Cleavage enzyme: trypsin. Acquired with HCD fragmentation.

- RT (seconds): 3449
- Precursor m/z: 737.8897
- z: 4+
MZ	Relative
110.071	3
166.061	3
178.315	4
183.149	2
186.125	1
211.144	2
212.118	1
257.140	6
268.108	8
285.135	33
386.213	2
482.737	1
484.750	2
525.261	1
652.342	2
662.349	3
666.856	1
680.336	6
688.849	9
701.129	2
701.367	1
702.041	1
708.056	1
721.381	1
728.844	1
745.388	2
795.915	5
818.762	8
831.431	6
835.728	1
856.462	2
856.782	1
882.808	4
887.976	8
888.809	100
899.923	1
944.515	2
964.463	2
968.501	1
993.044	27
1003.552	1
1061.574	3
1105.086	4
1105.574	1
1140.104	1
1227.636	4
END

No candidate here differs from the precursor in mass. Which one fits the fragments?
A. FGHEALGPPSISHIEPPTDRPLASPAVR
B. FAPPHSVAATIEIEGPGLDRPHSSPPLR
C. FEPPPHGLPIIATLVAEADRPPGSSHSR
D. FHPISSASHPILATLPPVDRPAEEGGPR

Best fit: D
The b and y ion matches total 0 for A, 0 for B, 0 for C and 20 for D.

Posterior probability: 99%
Annotated peaks: 110.071 (immonium H), 183.149 (int PI-CO), 211.144 (int PI), 257.140 (a2), 285.135 (b2), 386.213 (y4), 482.737 (b9++), 484.750 (y9++), 666.856 (y26++++), 680.336 (y13-NH3++), 688.849 (y13++), 708.056 (y20+++), 721.381 (b14-H2O++), 745.388 (y14++), 795.915 (y15++), 818.762 (y24+++), 831.431 (y16++), 856.462 (y25+++), 887.976 (y17++), 888.809 (y26+++), 944.515 (y18++), 964.463 (b9), 968.501 (y9), 993.044 (y19++), 1061.574 (y20++), 1105.086 (y21++), 1227.636 (y24++)